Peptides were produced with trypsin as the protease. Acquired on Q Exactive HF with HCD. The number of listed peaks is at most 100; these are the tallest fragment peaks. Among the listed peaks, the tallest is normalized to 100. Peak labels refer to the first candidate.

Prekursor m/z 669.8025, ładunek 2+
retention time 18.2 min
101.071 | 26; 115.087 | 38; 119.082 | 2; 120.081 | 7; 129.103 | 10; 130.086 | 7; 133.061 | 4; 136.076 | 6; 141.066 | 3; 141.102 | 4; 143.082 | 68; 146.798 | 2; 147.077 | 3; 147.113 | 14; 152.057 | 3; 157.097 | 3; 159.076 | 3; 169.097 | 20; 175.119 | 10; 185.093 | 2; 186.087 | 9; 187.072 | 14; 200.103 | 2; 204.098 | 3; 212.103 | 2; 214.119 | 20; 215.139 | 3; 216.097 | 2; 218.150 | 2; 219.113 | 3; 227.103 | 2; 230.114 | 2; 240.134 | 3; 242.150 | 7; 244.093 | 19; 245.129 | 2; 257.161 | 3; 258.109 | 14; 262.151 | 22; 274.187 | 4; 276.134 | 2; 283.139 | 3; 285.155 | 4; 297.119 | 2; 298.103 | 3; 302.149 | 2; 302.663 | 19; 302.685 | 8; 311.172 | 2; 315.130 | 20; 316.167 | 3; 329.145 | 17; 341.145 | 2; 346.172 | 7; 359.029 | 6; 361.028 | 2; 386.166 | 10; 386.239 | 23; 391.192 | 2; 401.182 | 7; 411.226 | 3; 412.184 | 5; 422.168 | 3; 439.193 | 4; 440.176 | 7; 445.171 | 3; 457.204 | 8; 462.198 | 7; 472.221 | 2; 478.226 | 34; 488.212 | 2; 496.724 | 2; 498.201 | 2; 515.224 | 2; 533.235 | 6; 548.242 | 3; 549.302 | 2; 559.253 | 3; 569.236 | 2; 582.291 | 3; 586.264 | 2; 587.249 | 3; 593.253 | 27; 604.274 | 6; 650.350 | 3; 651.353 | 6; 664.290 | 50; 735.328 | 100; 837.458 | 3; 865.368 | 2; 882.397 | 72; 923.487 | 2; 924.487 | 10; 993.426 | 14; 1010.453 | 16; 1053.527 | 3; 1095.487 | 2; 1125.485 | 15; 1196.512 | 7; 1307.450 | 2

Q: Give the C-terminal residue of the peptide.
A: Arginine (R).

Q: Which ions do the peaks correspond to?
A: 175.12: y1 +R | 262.15: y2 +S | 391.19: y3 +E | 478.23: y4 +S | 593.25: y5 +D | 664.29: y6 +A | 735.33: y7 +A | 882.40: y8 +F | 1010.45: y9 +Q | 1125.49: y10 +D | 1196.51: y11 +A | 143.08: b2 +AA | 214.12: b3 +A | 329.15: b4 +D | 457.20: b5 +Q | 604.27: b6 +F | 865.37: y8-NH3 | 993.43: y9-NH3 | 496.72: y9-H2O++ | 439.19: b5-H2O | 440.18: b5-NH3 | 586.26: b6-H2O | 587.25: b6-NH3 | 115.09: a2 | 159.08: AD-CO internal | 187.07: AD internal | 216.10: DQ-CO internal | 219.11: FA internal | 244.09: DQ internal | 258.11: AAD internal | 276.13: QF internal | 315.13: ADQ internal | 386.17: AADQ internal | 462.20: ADQF internal | 101.07: imm Q | 120.08: imm F

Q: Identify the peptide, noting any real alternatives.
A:
  AAADQFAADSESR | confident

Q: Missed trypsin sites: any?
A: No site was missed.

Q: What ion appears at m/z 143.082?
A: What appears at m/z 143.082 is b2, namely the first 2 residues (AA), charge 1+.